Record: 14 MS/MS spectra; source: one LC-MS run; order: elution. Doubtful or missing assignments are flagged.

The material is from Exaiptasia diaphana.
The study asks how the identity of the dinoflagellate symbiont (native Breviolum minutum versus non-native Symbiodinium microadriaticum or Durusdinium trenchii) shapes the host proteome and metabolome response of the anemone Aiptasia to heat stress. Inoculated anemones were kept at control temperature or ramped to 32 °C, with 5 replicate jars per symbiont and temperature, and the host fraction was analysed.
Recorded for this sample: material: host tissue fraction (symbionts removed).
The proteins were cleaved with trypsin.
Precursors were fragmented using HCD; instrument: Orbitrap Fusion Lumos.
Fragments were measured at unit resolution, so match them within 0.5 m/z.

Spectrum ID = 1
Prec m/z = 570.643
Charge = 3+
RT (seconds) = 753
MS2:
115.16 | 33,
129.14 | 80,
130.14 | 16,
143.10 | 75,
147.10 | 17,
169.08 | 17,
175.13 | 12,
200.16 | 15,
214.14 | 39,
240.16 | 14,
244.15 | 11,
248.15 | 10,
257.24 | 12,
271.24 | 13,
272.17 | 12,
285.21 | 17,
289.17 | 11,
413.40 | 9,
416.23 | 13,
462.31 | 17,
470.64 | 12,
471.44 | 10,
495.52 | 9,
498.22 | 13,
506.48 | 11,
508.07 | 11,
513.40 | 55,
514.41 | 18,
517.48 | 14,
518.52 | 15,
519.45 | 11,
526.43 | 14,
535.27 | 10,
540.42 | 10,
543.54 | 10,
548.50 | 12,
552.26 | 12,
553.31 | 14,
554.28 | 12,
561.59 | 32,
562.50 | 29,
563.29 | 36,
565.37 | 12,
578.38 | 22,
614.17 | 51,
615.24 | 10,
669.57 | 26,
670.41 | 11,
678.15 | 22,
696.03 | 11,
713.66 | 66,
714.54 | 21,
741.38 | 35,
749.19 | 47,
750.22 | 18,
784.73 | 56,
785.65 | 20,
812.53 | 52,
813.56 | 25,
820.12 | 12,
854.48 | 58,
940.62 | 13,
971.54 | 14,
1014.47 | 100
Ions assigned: {"y1": 147.10, "y2": 248.15, "y4": 416.23, "y5": 513.40, "y8": 812.53, "y9": 940.62, "y10 2+": 535.27, "y11 2+": 578.38, "y13 2+": 678.15, "y14 2+": 713.66, "y15 2+": 749.19, "y16 2+": 784.73, "y17 2+": 820.12, "b2": 143.10, "b3": 214.14, "b4": 285.21, "b11 2+": 498.22, "y1-H2O": 129.14, "a2": 115.16, "y5 2+ or a4": 257.24, "y12 2+ or y6": 614.17, "y5 isotope": 514.41, "y8 isotope": 813.56}
Best hit: AAAAAQASQKPTTPPATK - confident
Mods: none; Observed mass: 1708.907 Da; Stretches of unproven order: Q6-A7, P15-A16

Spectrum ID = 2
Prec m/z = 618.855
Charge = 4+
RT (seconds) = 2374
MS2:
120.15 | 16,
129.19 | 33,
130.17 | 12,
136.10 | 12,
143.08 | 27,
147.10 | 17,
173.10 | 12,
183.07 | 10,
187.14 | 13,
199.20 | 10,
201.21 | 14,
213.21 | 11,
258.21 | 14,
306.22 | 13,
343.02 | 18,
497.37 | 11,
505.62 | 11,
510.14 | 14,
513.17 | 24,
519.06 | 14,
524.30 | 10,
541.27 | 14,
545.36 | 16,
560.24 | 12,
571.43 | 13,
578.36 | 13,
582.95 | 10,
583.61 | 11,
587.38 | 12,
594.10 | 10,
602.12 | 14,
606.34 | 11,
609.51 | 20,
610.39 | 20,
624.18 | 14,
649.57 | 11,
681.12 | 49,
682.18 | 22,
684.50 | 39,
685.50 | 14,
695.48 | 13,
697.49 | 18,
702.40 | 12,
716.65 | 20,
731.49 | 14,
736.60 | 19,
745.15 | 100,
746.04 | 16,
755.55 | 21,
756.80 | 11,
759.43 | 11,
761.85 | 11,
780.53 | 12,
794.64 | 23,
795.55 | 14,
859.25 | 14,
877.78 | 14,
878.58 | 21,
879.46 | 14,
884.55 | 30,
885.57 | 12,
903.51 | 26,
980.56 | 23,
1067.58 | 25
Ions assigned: {"y1": 147.10, "y5": 587.38, "y6": 684.50, "y7": 755.55, "y8": 884.55, "b2": 201.21, "b6": 695.48, "b11 2+": 624.18, "b12 2+": 681.12, "b13 2+": 716.65, "b14 2+": 745.15, "b15 2+": 794.64, "b16 2+": 859.25, "y1-H2O": 129.19, "y2-H2O": 258.21, "b2-H2O": 183.07, "a2": 173.10, "y6 isotope": 685.50, "y8 isotope": 885.57}
Best hit: SLRKPLHTIAENAGVEAPLVVEK via the M+1 peak - confident
Mods: none; Observed mass: 2471.391 Da (M+1 peak); Stretches of unproven order: S1-L2, R3-L6, H7-E11, L19-E22

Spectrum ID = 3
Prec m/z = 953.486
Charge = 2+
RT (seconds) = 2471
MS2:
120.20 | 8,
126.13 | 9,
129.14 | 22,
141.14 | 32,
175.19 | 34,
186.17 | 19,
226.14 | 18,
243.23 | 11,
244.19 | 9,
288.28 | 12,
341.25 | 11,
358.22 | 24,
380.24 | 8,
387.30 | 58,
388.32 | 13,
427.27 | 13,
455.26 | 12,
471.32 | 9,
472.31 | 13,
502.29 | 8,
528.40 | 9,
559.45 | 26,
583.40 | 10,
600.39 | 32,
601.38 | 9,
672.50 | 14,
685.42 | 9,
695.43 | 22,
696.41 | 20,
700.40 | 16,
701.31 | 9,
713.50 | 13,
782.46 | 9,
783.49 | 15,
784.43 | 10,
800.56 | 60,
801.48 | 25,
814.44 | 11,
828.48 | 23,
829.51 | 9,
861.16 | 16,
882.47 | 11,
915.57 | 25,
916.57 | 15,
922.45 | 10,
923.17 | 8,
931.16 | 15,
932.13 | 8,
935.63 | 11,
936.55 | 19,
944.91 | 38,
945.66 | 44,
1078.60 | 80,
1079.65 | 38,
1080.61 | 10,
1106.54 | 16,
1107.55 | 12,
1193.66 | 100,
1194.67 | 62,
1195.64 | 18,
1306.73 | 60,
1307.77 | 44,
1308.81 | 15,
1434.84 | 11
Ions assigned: {"y1": 175.19, "y2": 288.28, "y3": 387.30, "y4": 502.29, "y5": 559.45, "y6": 672.50, "y7": 800.56, "y8": 915.57, "y9": 1078.60, "y10": 1193.66, "y11": 1306.73, "y12": 1434.84, "y15 2+": 861.16, "b1": 186.17, "b2": 243.23, "b3": 358.22, "b4": 472.31, "b5": 600.39, "b6": 713.50, "b7": 828.48, "b9": 1106.54, "y7-H2O": 782.46, "y7-NH3": 783.49, "b2-NH3": 226.14, "b3-NH3": 341.25, "b4-NH3": 455.26, "b5-NH3": 583.40, "b6-H2O": 695.43, "a6": 685.42, "precursor-H2O 2+": 944.91, "y3 isotope": 388.32, "b5 isotope": 601.38, "y7 isotope": 801.48, "b7 isotope": 829.51, "y8 isotope": 916.57, "y9 isotope": 1079.65, "b9 isotope": 1107.55, "y10 isotope": 1194.67, "y11 isotope": 1307.77}
Best hit: [Carbamidomethyl]-KGDNKIDYDQIGDVLR - probable
Mods: carbamidomethylation on the N-terminus; Observed mass: 1904.957 Da; Stretches of unproven order: none

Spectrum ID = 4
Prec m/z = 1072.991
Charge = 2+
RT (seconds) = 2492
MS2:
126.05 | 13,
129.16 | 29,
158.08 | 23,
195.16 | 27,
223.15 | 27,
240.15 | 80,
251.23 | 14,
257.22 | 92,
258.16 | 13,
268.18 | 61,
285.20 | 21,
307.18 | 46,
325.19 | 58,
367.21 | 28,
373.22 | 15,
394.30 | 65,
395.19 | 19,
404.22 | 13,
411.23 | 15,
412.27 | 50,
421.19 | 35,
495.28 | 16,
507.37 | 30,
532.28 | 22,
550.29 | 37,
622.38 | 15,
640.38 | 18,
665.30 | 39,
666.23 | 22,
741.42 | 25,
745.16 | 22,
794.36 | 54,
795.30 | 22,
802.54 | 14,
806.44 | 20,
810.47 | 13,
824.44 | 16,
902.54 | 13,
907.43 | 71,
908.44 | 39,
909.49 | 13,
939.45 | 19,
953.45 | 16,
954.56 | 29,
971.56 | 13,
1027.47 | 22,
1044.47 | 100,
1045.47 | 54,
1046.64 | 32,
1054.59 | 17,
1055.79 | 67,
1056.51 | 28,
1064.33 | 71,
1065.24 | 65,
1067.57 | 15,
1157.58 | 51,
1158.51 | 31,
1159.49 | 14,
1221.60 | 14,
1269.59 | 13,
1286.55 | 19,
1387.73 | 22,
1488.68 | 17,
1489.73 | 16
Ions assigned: none made
Best hit: no reliable match
Observed mass: 2143.967 Da

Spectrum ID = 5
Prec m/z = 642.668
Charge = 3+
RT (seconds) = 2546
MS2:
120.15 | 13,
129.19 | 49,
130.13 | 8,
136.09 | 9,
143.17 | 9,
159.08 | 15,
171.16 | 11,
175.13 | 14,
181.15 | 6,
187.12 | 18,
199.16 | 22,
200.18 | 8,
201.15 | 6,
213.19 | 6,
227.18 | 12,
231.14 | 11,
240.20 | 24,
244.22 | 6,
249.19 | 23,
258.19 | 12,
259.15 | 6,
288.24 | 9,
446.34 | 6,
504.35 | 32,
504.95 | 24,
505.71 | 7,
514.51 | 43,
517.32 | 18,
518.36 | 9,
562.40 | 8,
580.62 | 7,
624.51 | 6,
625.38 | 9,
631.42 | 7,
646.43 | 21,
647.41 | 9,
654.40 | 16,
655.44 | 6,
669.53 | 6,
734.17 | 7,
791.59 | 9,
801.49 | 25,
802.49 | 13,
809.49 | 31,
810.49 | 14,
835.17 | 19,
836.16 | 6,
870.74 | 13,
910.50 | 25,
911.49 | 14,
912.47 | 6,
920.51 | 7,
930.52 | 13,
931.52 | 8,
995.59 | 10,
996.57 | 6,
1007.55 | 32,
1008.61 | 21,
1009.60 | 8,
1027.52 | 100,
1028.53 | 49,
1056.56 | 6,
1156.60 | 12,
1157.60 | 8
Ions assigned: {"y1": 175.13, "y2": 288.24, "y5": 631.42, "y8": 995.59, "y9 2+": 562.40, "y11 2+": 669.53, "y12 2+": 734.17, "y13 2+": 791.59, "y14 2+": 835.17, "y15 2+": 870.74, "b2": 187.12, "b3": 258.19, "b14 3+": 504.35, "y7-H2O": 920.51, "b3-H2O": 240.20, "a2": 159.08, "y8 isotope": 996.57}
Best hit: DAASDETLKGH[Carbamidomethyl]LLTELR - possible
Observed mass: 1924.982 Da

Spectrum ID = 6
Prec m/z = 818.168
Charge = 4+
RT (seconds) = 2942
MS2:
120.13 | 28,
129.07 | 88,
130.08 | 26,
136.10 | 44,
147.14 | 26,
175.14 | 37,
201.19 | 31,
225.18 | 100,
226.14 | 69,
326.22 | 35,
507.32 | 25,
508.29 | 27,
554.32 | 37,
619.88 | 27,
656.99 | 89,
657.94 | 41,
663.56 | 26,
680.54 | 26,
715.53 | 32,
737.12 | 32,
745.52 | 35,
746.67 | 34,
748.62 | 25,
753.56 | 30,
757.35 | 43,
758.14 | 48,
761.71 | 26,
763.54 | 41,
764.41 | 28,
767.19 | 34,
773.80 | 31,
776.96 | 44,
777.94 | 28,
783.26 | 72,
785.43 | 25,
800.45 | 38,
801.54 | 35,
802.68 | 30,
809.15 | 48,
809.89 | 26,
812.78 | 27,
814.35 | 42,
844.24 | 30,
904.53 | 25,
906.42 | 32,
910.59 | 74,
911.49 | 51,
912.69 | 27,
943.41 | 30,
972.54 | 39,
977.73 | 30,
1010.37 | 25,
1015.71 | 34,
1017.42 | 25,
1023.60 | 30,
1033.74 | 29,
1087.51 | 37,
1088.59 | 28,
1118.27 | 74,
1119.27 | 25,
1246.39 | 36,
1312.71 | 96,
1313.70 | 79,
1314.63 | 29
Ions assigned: {"y1": 175.14, "y5": 715.53, "y7": 972.54, "y8": 1087.51, "y10": 1312.71, "y10 2+": 656.99, "y12 2+": 763.54, "y16 2+": 977.73, "y19 2+": 1118.27, "y27 3+": 1015.71, "b2": 225.18, "b3": 326.22, "b5": 554.32, "imm(F)": 120.13, "imm(Y)": 136.10, "y8 isotope": 1088.59, "y10 isotope": 1313.70}
Best hit: SHTVEPKPGTPALESIVNVPKDQEETFYR via the M+1 peak - confident
Mods: none; Observed mass: 3268.643 Da (M+1 peak); Stretches of unproven order: S1-H2, V4-E5, P6-T10, P11-L13, E14-V17, N18-V19, P20-K21, Q23-E24, E25-Y28

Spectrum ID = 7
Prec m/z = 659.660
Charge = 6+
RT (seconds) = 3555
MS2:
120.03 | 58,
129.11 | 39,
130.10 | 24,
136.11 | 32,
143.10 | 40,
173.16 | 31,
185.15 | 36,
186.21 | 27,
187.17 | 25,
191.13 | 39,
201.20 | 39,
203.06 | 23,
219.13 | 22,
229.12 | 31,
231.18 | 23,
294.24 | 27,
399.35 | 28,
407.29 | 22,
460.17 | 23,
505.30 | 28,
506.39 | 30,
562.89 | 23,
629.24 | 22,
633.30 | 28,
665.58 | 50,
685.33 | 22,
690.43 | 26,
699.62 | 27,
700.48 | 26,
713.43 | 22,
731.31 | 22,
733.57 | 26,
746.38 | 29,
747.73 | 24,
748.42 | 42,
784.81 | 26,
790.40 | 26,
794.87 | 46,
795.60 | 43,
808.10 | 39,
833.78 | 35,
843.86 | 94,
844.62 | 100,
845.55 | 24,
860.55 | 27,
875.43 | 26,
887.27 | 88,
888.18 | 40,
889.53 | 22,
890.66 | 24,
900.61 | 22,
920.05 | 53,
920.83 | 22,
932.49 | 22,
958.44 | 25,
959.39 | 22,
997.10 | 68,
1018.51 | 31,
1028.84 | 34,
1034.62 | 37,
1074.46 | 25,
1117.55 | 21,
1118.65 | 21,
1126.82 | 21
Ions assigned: none made
Best hit: unassigned
Observed mass: 3951.916 Da

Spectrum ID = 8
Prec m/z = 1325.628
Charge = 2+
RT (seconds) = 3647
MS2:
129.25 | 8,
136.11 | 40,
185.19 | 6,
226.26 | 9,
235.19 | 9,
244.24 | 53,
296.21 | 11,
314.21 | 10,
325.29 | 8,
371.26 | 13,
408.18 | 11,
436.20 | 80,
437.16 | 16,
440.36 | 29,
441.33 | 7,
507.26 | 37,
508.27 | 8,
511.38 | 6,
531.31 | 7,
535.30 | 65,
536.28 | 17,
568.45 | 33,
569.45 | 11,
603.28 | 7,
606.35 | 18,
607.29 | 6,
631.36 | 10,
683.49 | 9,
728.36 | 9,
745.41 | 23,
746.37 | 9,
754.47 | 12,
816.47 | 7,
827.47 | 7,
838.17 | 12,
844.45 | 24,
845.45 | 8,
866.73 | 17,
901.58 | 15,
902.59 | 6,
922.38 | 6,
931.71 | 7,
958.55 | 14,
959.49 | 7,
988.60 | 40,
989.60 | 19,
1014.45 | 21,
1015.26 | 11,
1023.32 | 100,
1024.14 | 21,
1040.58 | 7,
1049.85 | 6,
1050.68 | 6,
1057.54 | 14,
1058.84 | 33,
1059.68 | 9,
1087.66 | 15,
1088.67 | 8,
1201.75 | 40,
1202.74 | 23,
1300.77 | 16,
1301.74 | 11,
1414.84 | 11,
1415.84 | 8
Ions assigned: {"y2": 244.24, "y4": 440.36, "y5": 568.45, "y6": 683.49, "y7": 754.47, "y8": 901.58, "y9": 988.60, "y10": 1087.66, "y11": 1201.75, "y12": 1300.77, "y13": 1414.84, "y15 2+": 838.17, "y16 2+": 866.73, "y19 2+": 1023.32, "y20 2+": 1058.84, "b3": 436.20, "b4": 535.30, "b5": 606.35, "y1-H2O": 129.25, "y2-H2O": 226.26, "y3-H2O": 325.29, "b9-H2O": 958.55, "a3": 408.18, "a4": 507.26, "imm(Y)": 136.11, "b3 isotope": 437.16, "y4 isotope": 441.33, "b4 isotope": 536.28, "y5 isotope": 569.45, "b5 isotope": 607.29, "y8 isotope": 902.59, "b9-H2O isotope": 959.49, "y9 isotope": 989.60, "y10 isotope": 1088.67, "y11 isotope": 1202.74, "y12 isotope": 1301.74, "y13 isotope": 1415.84}
Best hit: C[Pyro-carbamidomethyl]EYVAPSEGPYNVNVSFADKPVPK - likely
Observed mass: 2649.241 Da

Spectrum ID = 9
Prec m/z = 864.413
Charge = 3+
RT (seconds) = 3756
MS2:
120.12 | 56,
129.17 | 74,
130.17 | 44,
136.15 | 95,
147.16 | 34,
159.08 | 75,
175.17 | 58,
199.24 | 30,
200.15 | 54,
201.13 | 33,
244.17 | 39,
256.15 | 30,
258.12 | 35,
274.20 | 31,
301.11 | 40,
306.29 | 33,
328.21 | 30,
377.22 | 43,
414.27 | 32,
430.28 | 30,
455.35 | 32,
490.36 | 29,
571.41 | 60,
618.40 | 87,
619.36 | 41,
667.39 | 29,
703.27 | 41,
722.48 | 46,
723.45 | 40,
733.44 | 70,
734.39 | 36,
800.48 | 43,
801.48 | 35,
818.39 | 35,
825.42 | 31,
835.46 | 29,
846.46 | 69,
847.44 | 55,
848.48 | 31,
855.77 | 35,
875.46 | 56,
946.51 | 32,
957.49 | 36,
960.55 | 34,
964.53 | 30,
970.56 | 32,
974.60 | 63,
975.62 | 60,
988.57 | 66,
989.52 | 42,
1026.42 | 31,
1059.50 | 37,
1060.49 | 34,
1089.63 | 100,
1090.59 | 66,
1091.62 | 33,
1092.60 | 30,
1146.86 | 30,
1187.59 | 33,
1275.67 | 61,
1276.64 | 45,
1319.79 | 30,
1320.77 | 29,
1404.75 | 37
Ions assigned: {"y1": 175.17, "y2": 306.29, "y3": 377.22, "y4": 490.36, "y5": 619.36, "y6": 734.39, "y9": 1090.59, "y10": 1276.64, "y11": 1404.75, "y11 2+": 703.27, "y19 3+": 733.44, "b5": 618.40, "b7": 818.39, "b8": 875.46, "b9": 988.57, "b10": 1059.50, "b11": 1187.59, "b9-H2O": 970.56, "imm(Y)": 136.15, "imm(W)": 159.08, "b9 isotope": 989.52, "y9 isotope": 1091.62}
Best hit: YTEHSTVGLAQQWDQLDQ[Deamidated]LAMR - possible; or YTEHSTVGLAQQWDQLDQLAMR via the M+1 peak - unlikely; or YTEHSTVGLAQQ[Deamidated]WDQLDQLAMR - unlikely; or YTEHSTVGLAQQWDQ[Deamidated]LDQLAMR - unlikely
Observed mass: 2590.217 Da

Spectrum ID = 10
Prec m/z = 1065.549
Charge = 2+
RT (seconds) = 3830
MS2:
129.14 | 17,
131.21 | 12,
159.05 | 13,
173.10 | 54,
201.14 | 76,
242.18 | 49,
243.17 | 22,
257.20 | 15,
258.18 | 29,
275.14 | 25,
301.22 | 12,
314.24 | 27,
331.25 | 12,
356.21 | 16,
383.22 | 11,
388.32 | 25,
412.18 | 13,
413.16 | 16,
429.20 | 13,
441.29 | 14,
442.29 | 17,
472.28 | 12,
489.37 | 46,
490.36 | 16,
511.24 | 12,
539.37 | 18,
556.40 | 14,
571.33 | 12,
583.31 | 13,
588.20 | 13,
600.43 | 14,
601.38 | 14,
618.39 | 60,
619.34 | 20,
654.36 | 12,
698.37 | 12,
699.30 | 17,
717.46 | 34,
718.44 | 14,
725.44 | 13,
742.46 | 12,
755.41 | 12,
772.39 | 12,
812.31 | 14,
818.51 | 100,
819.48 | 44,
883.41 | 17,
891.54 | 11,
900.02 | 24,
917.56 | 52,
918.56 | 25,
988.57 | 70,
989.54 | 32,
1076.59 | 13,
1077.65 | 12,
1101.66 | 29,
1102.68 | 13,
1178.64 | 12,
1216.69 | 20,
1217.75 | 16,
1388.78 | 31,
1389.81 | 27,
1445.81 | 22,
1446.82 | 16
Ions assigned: {"y2": 275.14, "y3": 388.32, "y4": 489.37, "y5": 618.39, "y6": 717.46, "y7": 818.51, "y8": 917.56, "y9": 988.57, "y10": 1101.66, "y11": 1216.69, "y13": 1388.78, "b2": 201.14, "b3": 314.24, "b4": 442.29, "b5": 556.40, "b6": 742.46, "y1-H2O": 129.14, "y2-H2O": 257.20, "y2-NH3": 258.18, "y4-NH3": 472.28, "y5-NH3": 601.38, "b5-NH3": 539.37, "b6-NH3": 725.44, "a2": 173.10, "y4 isotope": 490.36, "y5 isotope": 619.34, "y6 isotope": 718.44, "y7 isotope": 819.48, "y8 isotope": 918.56, "y9 isotope": 989.54, "y10 isotope": 1102.68, "y11 isotope": 1217.75, "y13 isotope": 1389.81}
Best hit: SLLQNE[Carbamidomethyl]GDDLAVTVETLQK - possible; or SLLQNEGD[Carbamidomethyl]DLAVTVETLQK - unlikely; or SLLQNEGDD[Carbamidomethyl]LAVTVETLQK - unlikely
Positional isomers that this scan does not fully resolve.
Observed mass: 2129.083 Da

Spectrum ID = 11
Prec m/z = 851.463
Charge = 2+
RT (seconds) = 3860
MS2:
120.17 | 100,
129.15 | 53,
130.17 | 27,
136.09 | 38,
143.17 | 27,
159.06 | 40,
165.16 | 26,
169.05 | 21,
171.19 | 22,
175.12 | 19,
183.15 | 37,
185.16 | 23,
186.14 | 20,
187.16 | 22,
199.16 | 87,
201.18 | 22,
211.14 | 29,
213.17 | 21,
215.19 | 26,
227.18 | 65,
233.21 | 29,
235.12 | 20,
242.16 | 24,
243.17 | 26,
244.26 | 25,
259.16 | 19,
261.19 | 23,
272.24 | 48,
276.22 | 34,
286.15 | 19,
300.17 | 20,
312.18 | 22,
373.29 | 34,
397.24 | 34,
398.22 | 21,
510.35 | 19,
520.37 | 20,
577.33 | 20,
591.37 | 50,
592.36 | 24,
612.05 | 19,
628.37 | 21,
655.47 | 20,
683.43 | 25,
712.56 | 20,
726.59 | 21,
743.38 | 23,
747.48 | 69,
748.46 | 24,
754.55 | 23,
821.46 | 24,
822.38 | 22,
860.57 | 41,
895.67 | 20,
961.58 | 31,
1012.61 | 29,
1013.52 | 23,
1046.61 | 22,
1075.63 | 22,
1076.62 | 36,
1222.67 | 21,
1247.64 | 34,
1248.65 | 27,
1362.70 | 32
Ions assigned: {"y1": 175.12, "y2": 272.24, "y3": 373.29, "y4": 520.37, "y5": 591.37, "y7": 747.48, "y8": 860.57, "y9": 961.58, "y10": 1075.63, "y12": 1247.64, "y13": 1362.70, "b2": 227.18, "b10": 1012.61, "a2": 199.16, "a3": 312.18, "imm(F)": 120.17, "y5 isotope": 592.36, "y7 isotope": 748.46, "b10 isotope": 1013.52, "y12 isotope": 1248.65}
Best hit: LLLN[Deamidated]GDNTLGVAFTPR - likely; or LLLNGDN[Deamidated]TLGVAFTPR - unlikely
Positional isomers that this scan does not fully resolve.
Observed mass: 1700.911 Da

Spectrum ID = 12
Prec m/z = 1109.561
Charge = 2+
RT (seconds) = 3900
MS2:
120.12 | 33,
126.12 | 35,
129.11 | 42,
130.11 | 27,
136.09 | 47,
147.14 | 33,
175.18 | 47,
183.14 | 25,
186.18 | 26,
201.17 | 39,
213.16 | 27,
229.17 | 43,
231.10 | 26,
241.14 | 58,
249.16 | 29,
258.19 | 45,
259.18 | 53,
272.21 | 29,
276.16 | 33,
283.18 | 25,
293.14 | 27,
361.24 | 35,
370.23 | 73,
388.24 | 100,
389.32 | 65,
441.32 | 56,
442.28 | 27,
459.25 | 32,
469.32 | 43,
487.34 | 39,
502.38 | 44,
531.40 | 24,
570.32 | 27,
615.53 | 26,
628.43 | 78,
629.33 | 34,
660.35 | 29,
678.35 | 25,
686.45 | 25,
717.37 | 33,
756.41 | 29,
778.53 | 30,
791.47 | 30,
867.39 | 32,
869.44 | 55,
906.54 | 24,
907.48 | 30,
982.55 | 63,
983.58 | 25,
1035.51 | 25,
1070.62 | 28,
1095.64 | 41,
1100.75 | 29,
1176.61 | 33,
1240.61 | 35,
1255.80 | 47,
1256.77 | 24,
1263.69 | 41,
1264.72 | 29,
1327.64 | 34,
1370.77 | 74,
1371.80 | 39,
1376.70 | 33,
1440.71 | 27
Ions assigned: {"y1": 147.14, "y2": 276.16, "y3": 389.32, "y4": 502.38, "y5": 615.53, "y6": 778.53, "y7": 907.48, "y8": 1070.62, "y10": 1255.80, "y10 2+": 628.43, "y11": 1370.77, "b2": 259.18, "b3": 388.24, "b4": 487.34, "b12": 1440.71, "y1-H2O": 129.11, "b2-H2O": 241.14, "b3-H2O": 370.23, "b4-H2O": 469.32, "b6-H2O": 717.37, "a2": 231.10, "a4": 459.25, "precursor-H2O 2+": 1100.75, "imm(F)": 120.12, "imm(Y)": 136.09, "y10 isotope": 1256.77, "y11 isotope": 1371.80}
Best hit: EEEVFTLN[Deamidated]GKYEYLILEK - confident
Mods: deamidation on N8; Observed mass: 2217.107 Da; Stretches of unproven order: F5-L7, G9-K10

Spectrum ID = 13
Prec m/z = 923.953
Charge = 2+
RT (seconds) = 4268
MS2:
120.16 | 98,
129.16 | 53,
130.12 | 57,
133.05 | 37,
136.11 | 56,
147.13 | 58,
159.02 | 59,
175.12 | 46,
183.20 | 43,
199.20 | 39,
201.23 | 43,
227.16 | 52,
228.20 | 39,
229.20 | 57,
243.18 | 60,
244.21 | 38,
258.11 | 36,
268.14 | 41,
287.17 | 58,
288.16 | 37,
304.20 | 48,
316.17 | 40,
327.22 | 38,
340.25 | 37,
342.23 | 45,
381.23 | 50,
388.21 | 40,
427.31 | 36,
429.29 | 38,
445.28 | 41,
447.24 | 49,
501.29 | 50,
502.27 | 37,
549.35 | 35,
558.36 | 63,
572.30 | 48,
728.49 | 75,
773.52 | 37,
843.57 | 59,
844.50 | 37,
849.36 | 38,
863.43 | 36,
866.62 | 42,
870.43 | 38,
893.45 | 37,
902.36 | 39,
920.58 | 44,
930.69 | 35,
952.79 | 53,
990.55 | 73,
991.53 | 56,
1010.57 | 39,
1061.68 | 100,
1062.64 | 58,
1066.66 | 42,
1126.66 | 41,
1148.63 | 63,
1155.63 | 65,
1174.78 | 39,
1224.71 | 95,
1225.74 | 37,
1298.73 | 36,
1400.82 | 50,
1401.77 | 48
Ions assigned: {"y1": 147.13, "y4": 445.28, "y5": 558.36, "y7": 728.49, "y8": 843.57, "y9": 990.55, "y10": 1061.68, "y11": 1174.78, "y13": 1400.82, "b4": 287.17, "b5": 447.24, "y1-H2O": 129.16, "y4-H2O": 427.31, "imm(F)": 120.16, "y8 isotope": 844.50, "y9 isotope": 991.53, "y10 isotope": 1062.64, "y13 isotope": 1401.77}
Best hit: GGGDC[Carbamidomethyl]PELAFN[Deamidated]GIINAIK - confident
Mods: carbamidomethylation on C5 and deamidation on N11; Observed mass: 1845.891 Da; Stretches of unproven order: G1-D4, P6-E7, G12-I13, N15-I17

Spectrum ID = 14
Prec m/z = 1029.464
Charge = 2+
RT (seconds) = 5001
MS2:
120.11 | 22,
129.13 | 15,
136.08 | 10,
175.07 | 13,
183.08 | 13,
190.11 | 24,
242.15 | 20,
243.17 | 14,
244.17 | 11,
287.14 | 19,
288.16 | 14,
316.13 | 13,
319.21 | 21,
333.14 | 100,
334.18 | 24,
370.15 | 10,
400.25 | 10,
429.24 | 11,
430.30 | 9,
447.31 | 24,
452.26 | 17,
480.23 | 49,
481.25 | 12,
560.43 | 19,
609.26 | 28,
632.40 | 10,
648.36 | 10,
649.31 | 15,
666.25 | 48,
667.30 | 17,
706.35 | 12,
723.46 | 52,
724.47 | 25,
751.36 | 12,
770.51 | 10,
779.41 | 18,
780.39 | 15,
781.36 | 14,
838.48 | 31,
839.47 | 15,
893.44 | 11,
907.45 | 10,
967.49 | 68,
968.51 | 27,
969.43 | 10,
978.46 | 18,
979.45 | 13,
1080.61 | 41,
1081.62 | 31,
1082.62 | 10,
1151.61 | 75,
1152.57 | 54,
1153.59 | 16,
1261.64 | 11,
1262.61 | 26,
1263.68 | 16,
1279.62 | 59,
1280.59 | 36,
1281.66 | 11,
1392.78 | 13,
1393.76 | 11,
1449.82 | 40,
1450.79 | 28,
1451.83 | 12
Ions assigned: {"y1": 175.07, "y3": 319.21, "y4": 447.31, "y5": 560.43, "y6": 723.46, "y7": 838.48, "y8": 967.49, "y9": 1080.61, "y10": 1151.61, "y11": 1279.62, "y12": 1392.78, "y13": 1449.82, "b2": 333.14, "b3": 480.23, "b4": 609.26, "b5": 666.25, "b6": 779.41, "b7": 907.45, "b8": 978.46, "y4-H2O": 429.24, "y6-NH3": 706.35, "y11-H2O": 1261.64, "b2-NH3": 316.13, "b5-H2O": 648.36, "a1": 190.11, "a3": 452.26, "a6": 751.36, "imm(F)": 120.11, "imm(Y)": 136.08, "b3 isotope": 481.25, "b5 isotope": 667.30, "y6 isotope": 724.47, "y7 isotope": 839.47, "y8 isotope": 968.51, "b8 isotope": 979.45, "y9 isotope": 1081.62, "y10 isotope": 1152.57, "y11 isotope": 1280.59, "y12 isotope": 1393.76, "y13 isotope": 1450.79}
Best hit: [Carbamidomethyl]-C[Carbamidomethyl]DFEGLQAIEDYLQSGR - likely; or C[Carbamidomethyl]D[Carbamidomethyl]FEGLQAIEDYLQSGR - unlikely
Positional isomers that this scan does not fully resolve.
Observed mass: 2056.913 Da